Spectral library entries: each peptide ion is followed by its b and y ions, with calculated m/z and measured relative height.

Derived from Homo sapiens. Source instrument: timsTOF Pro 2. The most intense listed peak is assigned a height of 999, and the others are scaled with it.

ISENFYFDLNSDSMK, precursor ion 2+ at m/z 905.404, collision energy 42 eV
201.123, 139 "b2"
330.166, 999 "b3"
365.185, 643 "y3"
444.209, 860 "b4"
480.212, 445 "y4"
567.244, 653 "y5"
591.277, 722 "b5"
681.287, 465 "y6"
754.341, 198 "b6"
794.371, 959 "y7"
901.409, 465 "b7"
909.398, 297 "y8"
1016.436, 386 "b8"
1056.467, 544 "y9"
1219.530, 544 "y10"
1366.598, 247 "y11"
1480.641, 623 "y12"
1609.684, 307 "y13"

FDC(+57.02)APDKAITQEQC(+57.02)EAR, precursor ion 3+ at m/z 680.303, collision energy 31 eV
246.156, 279 "y2"
263.103, 360 "b2"
375.199, 558 "y3"
423.133, 929 "b3"
494.170, 279 "b4"
511.222, 290 "y8 2+"
535.229, 801 "y4"
663.288, 279 "y5"
724.844, 116 "y12 2+"
773.370, 616 "y13 2+"
792.331, 546 "y6"
808.888, 325 "y14 2+"
888.904, 116 "y15 2+"
905.382, 453 "b8"
920.389, 372 "y7"
946.417, 999 "y16 2+"
1018.466, 697 "b9"
1021.437, 732 "y8"
1119.514, 314 "b10"
1134.521, 604 "y9"
1205.558, 558 "y10"
1376.615, 674 "b12"

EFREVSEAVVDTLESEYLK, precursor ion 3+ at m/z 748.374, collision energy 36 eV
260.197, 527 "y2"
331.169, 314 "b5 2+"
423.260, 398 "y3"
439.206, 462 "b7 2+"
441.234, 518 "y7 2+"
474.725, 999 "b8 2+"
524.259, 351 "b9 2+"
552.303, 259 "y4"
573.793, 268 "b10 2+"
639.335, 592 "y5"
648.340, 92 "y11 2+"
661.330, 444 "b5"
681.830, 749 "b12 2+"
748.362, 389 "b6"
748.380, 351 "y13 2+"
768.377, 574 "y6"
877.405, 333 "b7"
881.461, 601 "y7"
948.442, 500 "b8"
982.509, 268 "y8"
1047.510, 426 "b9"
1097.536, 731 "y9"
1146.579, 601 "b10"
1196.604, 379 "y10"
1362.654, 92 "b12"

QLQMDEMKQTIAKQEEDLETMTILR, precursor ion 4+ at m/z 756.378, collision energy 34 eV
401.287, 412 "y3"
502.335, 714 "y4"
633.375, 396 "y5"
734.423, 745 "y6"
739.364, 999 "y12 2+"
863.466, 507 "y7"
895.472, 777 "y15 2+"
945.996, 365 "y16 2+"
1010.025, 919 "y17 2+"

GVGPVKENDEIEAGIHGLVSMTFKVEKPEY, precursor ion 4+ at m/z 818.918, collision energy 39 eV
408.177, 368 "y3"
410.240, 377 "b5"
446.742, 368 "y7 2+"
513.249, 519 "b10 2+"
520.277, 641 "y8 2+"
536.271, 584 "y4"
569.791, 245 "b11 2+"
570.800, 368 "y9 2+"
665.314, 94 "y5"
667.377, 94 "b7"
669.830, 104 "b13 2+"
764.383, 396 "y6"
814.424, 622 "y14 2+"
851.923, 584 "b17 2+"
882.953, 659 "y15 2+"
892.477, 519 "y7"
896.447, 528 "b9"
958.000, 942 "b19 2+"
1001.516, 273 "b20 2+"
1003.524, 500 "y18 2+"
1025.490, 679 "b10"
1039.546, 999 "y8"
1067.036, 122 "b21 2+"
1068.046, 707 "y19 2+"
1189.109, 349 "y21 2+"
1191.094, 151 "b23 2+"
1246.623, 94 "y22 2+"
1267.616, 104 "b12"
1338.654, 368 "b13"
1395.675, 481 "b14"
1432.213, 236 "y25 2+"

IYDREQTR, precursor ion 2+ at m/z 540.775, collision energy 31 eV
392.182, 999 "b3"
404.225, 947 "y3"
533.268, 791 "y4"
548.283, 324 "b4"
689.369, 597 "y5"
804.396, 869 "y6"
805.384, 753 "b6"
906.432, 143 "b7"

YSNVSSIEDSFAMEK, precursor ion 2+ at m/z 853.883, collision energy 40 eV
251.103, 356 "b2"
276.155, 209 "y2"
365.146, 999 "b3"
407.196, 387 "y3"
464.214, 472 "b4"
478.233, 387 "y4"
551.246, 77 "b5"
625.301, 77 "y5"
638.278, 101 "b6"
712.333, 387 "y6"
751.362, 209 "b7"
827.360, 302 "y7"
880.405, 85 "b8"
956.403, 945 "y8"
995.432, 77 "b9"
1069.487, 589 "y9"
1156.519, 441 "y10"
1243.551, 991 "y11"
1300.569, 263 "b12"
1342.620, 178 "y12"
1456.662, 689 "y13"

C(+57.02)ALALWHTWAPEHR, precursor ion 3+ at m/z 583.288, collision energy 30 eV
232.075, 483 "b2"
269.640, 496 "y4 2+"
312.178, 530 "y2"
345.159, 309 "b3"
416.196, 349 "b4"
441.220, 208 "y3"
448.722, 691 "y7 2+"
517.252, 932 "y8 2+"
529.280, 456 "b5"
538.273, 409 "y4"
609.310, 711 "y5"
610.291, 335 "y9 2+"
666.833, 382 "y10 2+"
702.352, 322 "y11 2+"
758.894, 382 "y12 2+"
795.390, 369 "y6"
896.437, 999 "y7"
1033.496, 375 "y8"
1139.546, 228 "b9"
1219.576, 141 "y9"

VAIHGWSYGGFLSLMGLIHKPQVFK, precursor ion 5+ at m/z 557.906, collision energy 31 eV
284.197, 926 "b3"
421.256, 755 "b4"
478.277, 731 "b5"
521.308, 560 "y4"
583.856, 560 "y10 2+"
649.376, 853 "y11 2+"
746.456, 999 "y6"
883.515, 292 "y7"